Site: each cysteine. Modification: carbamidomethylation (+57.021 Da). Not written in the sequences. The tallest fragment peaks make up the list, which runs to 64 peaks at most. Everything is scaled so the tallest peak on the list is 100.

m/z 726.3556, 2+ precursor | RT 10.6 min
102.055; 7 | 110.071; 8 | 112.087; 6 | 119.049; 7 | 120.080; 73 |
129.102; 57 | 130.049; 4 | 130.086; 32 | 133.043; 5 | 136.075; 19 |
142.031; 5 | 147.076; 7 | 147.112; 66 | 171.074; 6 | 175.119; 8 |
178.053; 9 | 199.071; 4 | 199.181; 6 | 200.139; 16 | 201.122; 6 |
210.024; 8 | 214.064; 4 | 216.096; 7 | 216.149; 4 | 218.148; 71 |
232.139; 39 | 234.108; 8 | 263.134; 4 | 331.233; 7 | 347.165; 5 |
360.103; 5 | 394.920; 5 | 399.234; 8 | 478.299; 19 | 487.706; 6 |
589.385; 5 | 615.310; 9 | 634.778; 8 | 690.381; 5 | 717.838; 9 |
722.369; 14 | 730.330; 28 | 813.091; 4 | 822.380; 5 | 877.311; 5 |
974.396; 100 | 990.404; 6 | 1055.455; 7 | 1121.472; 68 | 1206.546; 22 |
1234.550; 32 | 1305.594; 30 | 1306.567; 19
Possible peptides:
1) RLESEN[Deamidated]EDFLAK | 0.99
Modified residues: deamidation on N6
Calculated mass: 1450.6940 Da
Mass error: +1.8 ppm
Organism: Dictyostelium discoideum
Assigned peaks: 147.112: y(1) | 218.148: y(2) | 331.233: y(3) | 478.299: y(4) | 722.369: y(6) | 399.234: b(3) | 615.310: b(5) | 730.330: b(6) | 974.396: b(8) | 487.706: b(8)++ | 1121.472: b(9) | 1234.550: b(10) | 1305.594: b(11) | 129.102: y(1)-H2O | 130.086: y(1)-NH3 | 200.139: y(2)-H2O | 201.122: y(2)-NH3 | 717.838: prec-NH3++ | 360.103: internal N[Deamidated]ED | 102.055: imm. E | 112.087: imm. R-NH3 | 120.080: imm. F

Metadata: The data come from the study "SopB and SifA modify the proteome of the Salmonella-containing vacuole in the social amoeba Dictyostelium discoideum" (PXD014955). Species in the dataset: Dictyostelium discoideum and Salmonella enterica subsp. enterica serovar Typhimurium str. 14028S. Recorded for this sample: fraction: gel slice 2. The digesting enzyme was trypsin. Mass spectrometer Q Exactive, fragmentation HCD.